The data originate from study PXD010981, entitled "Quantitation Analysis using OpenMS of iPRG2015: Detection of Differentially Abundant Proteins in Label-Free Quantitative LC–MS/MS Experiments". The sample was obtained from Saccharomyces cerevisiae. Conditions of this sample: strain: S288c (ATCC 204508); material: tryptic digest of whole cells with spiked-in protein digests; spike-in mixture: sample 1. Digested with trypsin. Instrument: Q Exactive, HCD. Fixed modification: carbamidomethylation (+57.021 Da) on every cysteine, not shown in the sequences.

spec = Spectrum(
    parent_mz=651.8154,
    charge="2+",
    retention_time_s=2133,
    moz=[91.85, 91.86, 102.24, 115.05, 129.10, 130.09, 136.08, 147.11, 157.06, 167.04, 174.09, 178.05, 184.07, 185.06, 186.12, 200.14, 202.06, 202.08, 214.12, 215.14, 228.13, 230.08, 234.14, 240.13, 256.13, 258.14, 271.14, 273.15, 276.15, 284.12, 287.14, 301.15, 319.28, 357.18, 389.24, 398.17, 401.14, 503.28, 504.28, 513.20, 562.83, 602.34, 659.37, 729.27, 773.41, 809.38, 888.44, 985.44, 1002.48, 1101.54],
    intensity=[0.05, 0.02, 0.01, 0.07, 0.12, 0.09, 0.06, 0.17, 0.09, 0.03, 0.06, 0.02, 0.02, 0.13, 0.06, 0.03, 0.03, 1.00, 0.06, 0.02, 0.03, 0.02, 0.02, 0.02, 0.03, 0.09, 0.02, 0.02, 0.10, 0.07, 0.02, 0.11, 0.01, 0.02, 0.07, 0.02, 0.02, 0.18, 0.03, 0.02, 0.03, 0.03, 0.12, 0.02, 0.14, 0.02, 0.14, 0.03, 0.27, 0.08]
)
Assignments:
mz,ion
129.10,y1-H2O
130.09,y1-NH3
147.11,y1
174.09,a2
184.07,b2-H2O
185.06,b2-NH3
186.12,internal NV-CO
200.14,internal NL-CO
202.08,b2
214.12,internal NV
228.13,internal NL
230.08,internal ND
258.14,y2-H2O
271.14,internal NGV
273.15,a3
276.15,y2
284.12,b3-NH3
301.15,b3
357.18,internal NLE
389.24,y3
398.17,b4-NH3
401.14,internal NDNG
503.28,y4
513.20,b5-NH3
602.34,y5
659.37,y6
773.41,y7
888.44,y8
985.44,y9-NH3
1002.48,y9
1101.54,y10
Proposed peptide: SNVNDNGVNLEK (very high, 99%)
Modifications: none
Formula: C52H87N17O22
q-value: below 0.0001
Protein match: Altered inheritance of mitochondria protein 24, mitochondrial (AIM24, P47127)
Location: 344-355
Measured neutral mass: 1301.616 Da